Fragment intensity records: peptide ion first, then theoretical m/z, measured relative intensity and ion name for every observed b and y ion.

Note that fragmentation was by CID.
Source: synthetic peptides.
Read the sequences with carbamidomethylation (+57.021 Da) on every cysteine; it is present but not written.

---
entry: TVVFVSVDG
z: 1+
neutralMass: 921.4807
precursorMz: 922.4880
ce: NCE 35
mz: [447.260,476.235,546.329,623.304,633.361,722.372,732.429,847.456]
intensity: [0.096,0.077,0.423,0.231,0.289,0.135,0.461,1.000]
assignment: ["b4","y5","b5","y6","b6","y7","b7","b8"]

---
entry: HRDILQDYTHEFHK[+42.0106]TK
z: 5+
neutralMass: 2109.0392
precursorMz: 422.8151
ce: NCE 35
mz: [147.113,205.101,248.160,261.643,278.166,294.167,318.185,323.503,351.700,357.186,381.524,382.214,409.194,411.540,416.222,418.266,427.211,439.728,449.882,470.225,484.751,492.569,519.248,521.259,522.278,530.263,535.275,555.325,564.934,567.958,571.783,616.807,621.636,635.362,674.320,702.393,704.834,738.349,778.368,794.891,831.436,878.448]
intensity: [0.030,0.050,0.040,0.040,0.020,0.020,0.080,0.120,0.180,0.080,0.040,0.160,0.060,0.500,0.140,0.060,0.010,1.000,0.010,0.150,0.490,0.040,0.020,0.120,0.060,0.020,0.190,0.060,0.050,0.020,0.030,0.050,0.010,0.050,0.040,0.040,0.020,0.020,0.010,0.020,0.030,0.010]
assignment: ["y1","b3++","y2","b4++","y4++","b2","b5++","y7+++","y5++","y8+++","b9+++","b6++","b3","y9+++","y6++","y3","b10+++","b7++","y10+++","b11+++","y7++","y11+++","b12+++","b8++","b4","y12+++","y8++","y4","b13+++","y13+++","b9++","y9++","b14+++","b5","y10++","y5","b11++","y11++","b12++","y12++","y6","b7"]

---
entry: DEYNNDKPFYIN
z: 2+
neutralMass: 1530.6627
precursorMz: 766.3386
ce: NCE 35
mz: [245.077,246.145,408.140,409.208,522.183,556.277,636.226,643.770,644.304,653.329,700.312,751.253,781.424,879.348,896.451,976.401,1010.494,1123.469,1124.537,1286.532,1287.600,1399.616]
intensity: [0.050,0.120,0.120,0.080,0.070,0.020,0.370,0.460,0.450,0.370,1.000,0.330,0.120,0.310,0.110,0.020,0.100,0.200,0.200,0.610,0.250,0.200]
assignment: ["b2","y2","b3","y3","b4","y4","b5","b10++","y10++","y5","b11++","b6","y6","b7","y7","b8","y8","b9","y9","b10","y10","b11"]

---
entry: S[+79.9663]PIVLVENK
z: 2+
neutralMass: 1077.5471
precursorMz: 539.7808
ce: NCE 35
mz: [245.137,261.156,265.058,351.213,378.142,390.198,407.755,456.282,477.211,489.267,590.295,602.351,689.363,701.419,814.503,818.406,932.449]
intensity: [0.010,0.180,0.060,0.040,0.370,0.270,0.050,0.060,0.510,0.370,0.110,1.000,0.100,0.670,0.090,0.060,0.030]
assignment: ["y4++","y2","b2","y6++","b3","y3","y7++","y8++","b4","y4","b5","y5","b6","y6","y7","b7","b8"]

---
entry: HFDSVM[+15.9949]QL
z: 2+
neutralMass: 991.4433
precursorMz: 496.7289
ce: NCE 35
mz: [244.100,260.160,285.135,367.152,400.162,407.196,431.182,487.194,506.264,586.262,593.296,733.297,861.356]
intensity: [0.020,0.360,0.020,0.750,0.030,0.310,0.970,0.530,0.010,0.520,0.010,1.000,0.400]
assignment: ["b4++","y2","b2","b6++","b3","y3","b7++","b4","y4","b5","y5","b6","b7"]

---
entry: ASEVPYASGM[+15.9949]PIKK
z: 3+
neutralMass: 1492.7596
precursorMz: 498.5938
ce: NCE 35
mz: [159.076,288.119,387.187,388.292,554.297,603.831,668.352,711.869,718.341]
intensity: [0.040,0.040,0.060,0.020,0.330,0.180,1.000,0.190,0.040]
assignment: ["b2","b3","b4","y3","y10++","y11++","y12++","y13++","b7"]

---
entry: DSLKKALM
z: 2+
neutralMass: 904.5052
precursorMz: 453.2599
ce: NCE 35
mz: [150.058,203.066,263.142,352.230,378.734,395.746,444.245,462.274,572.340,590.369,643.377,703.453,756.461]
intensity: [0.090,0.040,0.040,0.120,0.130,0.510,1.000,0.050,0.050,0.150,0.040,0.050,0.130]
assignment: ["y1","b2","y2","y6++","b7++","y7++","b4","y4","b5","y5","b6","y6","b7"]

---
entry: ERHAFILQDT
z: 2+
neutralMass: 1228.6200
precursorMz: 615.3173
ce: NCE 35
mz: [235.092,286.151,321.161,363.151,377.703,423.210,434.245,472.745,476.235,494.247,498.275,550.796,555.788,589.319,641.315,736.388,754.399,807.425,867.484,944.484,995.542]
intensity: [0.035,0.047,0.012,0.128,0.093,0.047,0.174,0.012,0.209,0.140,0.523,0.163,1.000,0.151,0.233,0.384,0.616,0.081,0.384,0.058,0.081]
assignment: ["y2","b2","b5++","y3","b6++","b3","b7++","y8++","y4","b4","b8++","y9++","b9++","y5","b5","y6","b6","y7","b7","y8","b8"]

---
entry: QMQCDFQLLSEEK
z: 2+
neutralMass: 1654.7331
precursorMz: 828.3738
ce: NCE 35
mz: [276.155,388.165,405.198,492.230,548.196,554.780,605.314,634.795,663.223,698.824,718.398,764.345,810.291,846.457,938.349,993.525,1051.434,1108.552,1164.518,1251.550,1268.583,1396.641,1509.635]
intensity: [0.074,0.074,0.111,1.000,0.037,0.037,0.444,0.074,0.222,0.296,0.407,0.222,0.667,0.259,0.074,0.333,0.074,0.296,0.222,0.074,0.333,0.148,0.074]
assignment: ["y2","b3","y3","y4","b4","y9++","y5","y10++","b5","y11++","y6","y12++","b6","y7","b7","y8","b8","y9","b9","b10","y10","y11","b12"]

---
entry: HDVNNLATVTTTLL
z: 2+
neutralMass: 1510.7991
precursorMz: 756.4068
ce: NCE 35
mz: [447.281,533.270,548.329,634.318,647.397,690.859,693.331,764.369,819.482,865.416,964.485,1065.532,1166.580,1267.628]
intensity: [0.043,0.087,0.478,0.174,0.174,0.609,0.217,0.174,0.087,0.130,1.000,0.174,0.087,0.130]
assignment: ["y4","b10++","y5","b12++","y6","b13++","b6","b7","y8","b8","b9","b10","b11","b12"]

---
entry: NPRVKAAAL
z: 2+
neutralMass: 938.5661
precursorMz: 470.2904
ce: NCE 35
mz: [203.139,212.103,274.176,298.187,333.706,345.213,364.742,368.204,369.224,404.743,473.308,572.377,595.367,666.405,728.478,737.442,808.479]
intensity: [0.239,0.023,0.045,0.045,0.318,0.068,0.080,0.295,0.443,1.000,0.034,0.057,0.557,0.364,0.023,0.341,0.057]
assignment: ["y2","b2","y3","b5++","b6++","y4","y7++","b3","b7++","b8++","y5","y6","b5","b6","y7","b7","b8"]

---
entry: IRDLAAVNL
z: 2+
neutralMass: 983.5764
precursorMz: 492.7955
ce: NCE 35
mz: [246.145,270.192,285.174,345.213,370.227,385.219,416.250,427.248,498.303,569.341,640.378,715.398,739.446,853.489]
intensity: [0.440,0.010,0.010,0.150,0.120,0.020,0.070,0.420,0.020,0.140,0.340,0.010,1.000,0.140]
assignment: ["y2","b2","b5++","y3","b7++","b3","y4","b8++","b4","b5","b6","y7","b7","b8"]

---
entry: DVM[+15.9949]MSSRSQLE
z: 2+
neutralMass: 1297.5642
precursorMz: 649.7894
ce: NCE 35
mz: [261.145,360.188,362.138,389.203,403.704,469.224,476.235,493.179,519.721,542.742,576.263,580.211,592.276,632.336,667.243,719.368,806.400,823.344,910.376,937.441,1038.434,1084.476,1151.518]
intensity: [0.140,0.020,0.090,0.020,0.010,0.040,0.070,0.040,0.150,0.230,1.000,0.050,0.210,0.160,0.010,0.090,0.120,0.130,0.050,0.110,0.370,0.020,0.090]
assignment: ["y2","y6++","b3","y3","y7++","y8++","y4","b4","b9++","y9++","b10++","b5","y10++","y5","b6","y6","y7","b7","b8","y8","b9","y9","b10"]